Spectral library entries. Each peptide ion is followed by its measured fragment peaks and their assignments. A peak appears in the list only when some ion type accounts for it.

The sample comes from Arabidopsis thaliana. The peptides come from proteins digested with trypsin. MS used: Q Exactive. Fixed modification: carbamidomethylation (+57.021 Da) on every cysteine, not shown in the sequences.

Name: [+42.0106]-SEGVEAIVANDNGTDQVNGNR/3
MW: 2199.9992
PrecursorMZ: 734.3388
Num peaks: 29
175.119 20 y_1
185.128 6 int. AI
185.165 28 int. IV-CO
201.087 18 int. EA
213.160 17 int. IV
229.119 8 int. VE
241.082 46 b_2-H2O
259.091 17 b_2
286.140 13 int. EGV
314.171 9 int. EAI
316.114 100 b_3
346.181 14 y_3
397.174 6 b_4-H2O
415.182 33 b_4
443.201 8 y_4-NH3
460.226 47 y_4
544.223 24 b_5
559.296 26 y_5
615.262 18 b_6
670.323 21 y_6-NH3
687.355 39 y_6
802.379 27 y_7
903.431 13 y_8
960.453 25 y_9
1074.480 13 y_10
1189.519 9 y_11
1303.564 16 y_12
1357.566 11 y_13-NH3
1374.589 14 y_13
ID confidence: high, 99%